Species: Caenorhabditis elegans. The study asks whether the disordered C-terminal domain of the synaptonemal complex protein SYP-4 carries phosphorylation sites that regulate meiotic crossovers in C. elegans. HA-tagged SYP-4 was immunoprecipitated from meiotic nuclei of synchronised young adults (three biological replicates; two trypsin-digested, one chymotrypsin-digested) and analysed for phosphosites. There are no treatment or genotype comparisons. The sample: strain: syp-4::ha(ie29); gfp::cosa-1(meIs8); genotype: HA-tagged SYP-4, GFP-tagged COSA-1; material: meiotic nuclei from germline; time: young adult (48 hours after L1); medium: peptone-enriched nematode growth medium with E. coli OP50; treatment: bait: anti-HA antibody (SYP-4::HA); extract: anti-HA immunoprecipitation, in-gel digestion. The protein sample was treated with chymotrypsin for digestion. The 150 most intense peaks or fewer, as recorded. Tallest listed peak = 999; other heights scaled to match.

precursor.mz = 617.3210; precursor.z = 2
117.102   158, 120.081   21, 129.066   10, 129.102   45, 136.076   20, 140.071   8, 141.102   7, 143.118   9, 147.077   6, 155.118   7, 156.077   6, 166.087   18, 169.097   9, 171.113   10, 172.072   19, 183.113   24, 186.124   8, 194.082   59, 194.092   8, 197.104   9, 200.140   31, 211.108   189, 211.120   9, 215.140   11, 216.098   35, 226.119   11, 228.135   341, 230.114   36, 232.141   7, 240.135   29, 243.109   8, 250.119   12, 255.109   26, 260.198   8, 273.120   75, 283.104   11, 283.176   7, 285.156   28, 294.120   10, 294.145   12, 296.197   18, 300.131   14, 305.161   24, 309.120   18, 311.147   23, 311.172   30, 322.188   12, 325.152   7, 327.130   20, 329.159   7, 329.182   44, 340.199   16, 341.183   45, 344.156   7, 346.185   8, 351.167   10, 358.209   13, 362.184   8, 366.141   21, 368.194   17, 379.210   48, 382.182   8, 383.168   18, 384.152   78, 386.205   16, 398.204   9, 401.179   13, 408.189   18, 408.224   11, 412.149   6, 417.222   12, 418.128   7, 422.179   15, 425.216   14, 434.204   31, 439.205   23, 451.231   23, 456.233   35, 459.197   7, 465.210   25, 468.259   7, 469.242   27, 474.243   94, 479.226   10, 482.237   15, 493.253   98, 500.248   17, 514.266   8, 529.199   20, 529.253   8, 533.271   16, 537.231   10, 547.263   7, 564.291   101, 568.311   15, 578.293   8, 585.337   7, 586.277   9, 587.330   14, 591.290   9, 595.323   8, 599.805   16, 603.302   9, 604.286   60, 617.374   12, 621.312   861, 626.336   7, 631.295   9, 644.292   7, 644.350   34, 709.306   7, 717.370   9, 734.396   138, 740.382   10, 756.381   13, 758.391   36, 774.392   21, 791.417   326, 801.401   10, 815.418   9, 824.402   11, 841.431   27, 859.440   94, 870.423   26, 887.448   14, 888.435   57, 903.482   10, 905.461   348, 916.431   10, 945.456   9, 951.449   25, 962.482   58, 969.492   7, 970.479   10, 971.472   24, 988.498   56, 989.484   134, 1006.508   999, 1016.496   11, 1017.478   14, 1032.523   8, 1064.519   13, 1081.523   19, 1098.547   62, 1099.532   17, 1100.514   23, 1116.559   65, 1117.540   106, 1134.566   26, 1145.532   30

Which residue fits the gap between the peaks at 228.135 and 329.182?
Gap 101.047: threonine (T), residue mass 101.048.

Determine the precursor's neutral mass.
1232.627 Da. Working: subtract the proton mass 1.00728 from the m/z, then multiply by 2.

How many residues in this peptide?
12 residues in total.

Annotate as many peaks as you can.
y1	166.09
y2	322.19
y3	379.21
y4	493.25
y5	564.29
y6	621.31
y7	734.40
y8	791.42
y9	905.46
y10	1006.51
y11	1134.57
b2	228.14
b3	329.18
b5	500.25
y2-NH3	305.16
y3-NH3	362.18
y5-NH3	547.26
y6-NH3	604.29
y7-NH3	717.37
y8-NH3	774.39
y9-NH3	888.44
y10-H2O	988.50
y10-NH3	989.48
y11-H2O	1116.56
y11-NH3	1117.54
b2-NH3	211.11
b3-H2O	311.17
b4-H2O	425.22
b5-H2O	482.24
b6-H2O	595.32
a2	200.14
internal-GA	129.07
internal-GI-CO	143.12
internal-GI	171.11
internal-NG	172.07
internal-TN	216.10
internal-QT	230.11
internal-GAN	243.11
internal-TNG-H2O	255.11
internal-TNG	273.12
internal-NGI	285.16
internal-GANG	300.13
internal-QTN	344.16
internal-TNGI	386.21
internal-QTNG	401.18
immonium F	120.08

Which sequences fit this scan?
VQTNGIGANGRF [secure, 99%]

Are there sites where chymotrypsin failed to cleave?
Count: 0.

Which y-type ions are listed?
y1, y2, y3, y4, y5, y6, y7, y8, y9, y10 and y11.

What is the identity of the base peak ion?
The ion y10 gives the peak at m/z 1006.508; it corresponds to the last 10 residues (TNGIGANGRF), charge 1+.